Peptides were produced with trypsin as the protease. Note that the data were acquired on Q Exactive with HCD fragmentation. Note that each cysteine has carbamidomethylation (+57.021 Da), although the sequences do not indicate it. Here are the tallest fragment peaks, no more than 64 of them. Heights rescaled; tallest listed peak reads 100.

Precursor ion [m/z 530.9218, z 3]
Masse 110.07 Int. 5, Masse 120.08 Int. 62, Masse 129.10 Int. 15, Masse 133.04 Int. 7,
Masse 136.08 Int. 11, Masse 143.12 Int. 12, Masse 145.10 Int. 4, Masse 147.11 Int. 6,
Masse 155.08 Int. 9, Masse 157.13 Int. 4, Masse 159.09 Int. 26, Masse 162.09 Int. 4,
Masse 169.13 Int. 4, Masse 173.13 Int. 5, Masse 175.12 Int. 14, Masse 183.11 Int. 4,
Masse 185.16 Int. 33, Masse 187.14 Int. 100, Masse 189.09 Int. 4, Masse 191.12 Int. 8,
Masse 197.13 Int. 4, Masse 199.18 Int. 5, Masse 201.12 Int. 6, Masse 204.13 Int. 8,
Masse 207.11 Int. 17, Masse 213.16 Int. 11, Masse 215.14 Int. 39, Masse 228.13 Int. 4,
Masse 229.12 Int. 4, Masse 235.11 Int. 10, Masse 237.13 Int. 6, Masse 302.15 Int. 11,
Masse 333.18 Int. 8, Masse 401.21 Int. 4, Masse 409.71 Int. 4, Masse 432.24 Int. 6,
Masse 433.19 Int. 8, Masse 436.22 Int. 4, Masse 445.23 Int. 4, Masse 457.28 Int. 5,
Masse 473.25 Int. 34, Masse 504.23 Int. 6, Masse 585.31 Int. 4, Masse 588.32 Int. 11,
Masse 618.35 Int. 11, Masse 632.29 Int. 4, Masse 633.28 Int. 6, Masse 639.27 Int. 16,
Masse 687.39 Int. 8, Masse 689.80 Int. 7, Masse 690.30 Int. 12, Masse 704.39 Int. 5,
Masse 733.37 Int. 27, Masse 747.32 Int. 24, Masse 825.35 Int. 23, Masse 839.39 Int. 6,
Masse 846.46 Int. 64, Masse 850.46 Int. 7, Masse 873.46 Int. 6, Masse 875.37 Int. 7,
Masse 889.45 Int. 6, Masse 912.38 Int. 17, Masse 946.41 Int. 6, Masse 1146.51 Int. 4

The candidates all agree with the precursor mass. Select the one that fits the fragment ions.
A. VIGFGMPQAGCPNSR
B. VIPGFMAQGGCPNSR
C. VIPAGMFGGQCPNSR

Answer: B
b and y ions that find a matching peak: 7 for A, 10 for B and 7 for C.

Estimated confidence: 0.99
Matched peaks:
mz,ion
120.08,immonium F
473.25,y4
185.16,a2
747.32,y7
175.12,y1
690.30,y6
302.15,internal-PGF
213.16,b2
433.19,internal-PGFM
133.04,immonium C(cam)
689.80,y13^2+
875.37,y8
237.13,y4^2+
504.23,internal-PGFMA
946.41,y9
633.28,y5
632.29,internal-PGFMAQ